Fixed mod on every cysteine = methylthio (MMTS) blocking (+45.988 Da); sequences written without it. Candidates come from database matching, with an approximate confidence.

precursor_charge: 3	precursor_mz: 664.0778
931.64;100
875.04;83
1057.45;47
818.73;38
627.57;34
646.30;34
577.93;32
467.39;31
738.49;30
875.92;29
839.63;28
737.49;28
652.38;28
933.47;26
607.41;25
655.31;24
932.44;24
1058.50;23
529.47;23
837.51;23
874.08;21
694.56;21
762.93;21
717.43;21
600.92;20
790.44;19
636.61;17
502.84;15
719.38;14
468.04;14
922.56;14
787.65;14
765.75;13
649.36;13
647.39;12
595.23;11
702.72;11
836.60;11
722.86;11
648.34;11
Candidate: LAVAPAPVAPVAPVAPVPVVR, 0.90
Chemical formula: C95H160N24O22 | Monoisotopic mass: 1989.2139 Da | Precursor error: -1.2 ppm | Bond coverage: 7 of 20 | Taxon: Bemisia tabaci | Precursor neutral mass: 1989.212 Da | Cleavage: one end was not made by the enzyme
Ion assignments:
1057.45 b12
818.73 y17^2
627.57 b14^2
577.93 b13^2
467.39 y9^2
737.49 y7
933.47 y9
1058.50 b12 iso1
529.47 b12^2
600.92 y12^2
790.44 b9
636.61 y13^2
502.84 y10^2
719.38 b8
649.36 y6-NH3
836.60 y8

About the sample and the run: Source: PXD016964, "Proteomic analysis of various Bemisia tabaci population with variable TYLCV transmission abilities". The biological source of the sample is Bemisia tabaci. Sample details: material: whole adult insects; medium: cotton seedlings. Proteins were digested with trypsin. Measured on LTQ Orbitrap Velos. Expect fragment mass errors of up to 0.5 m/z.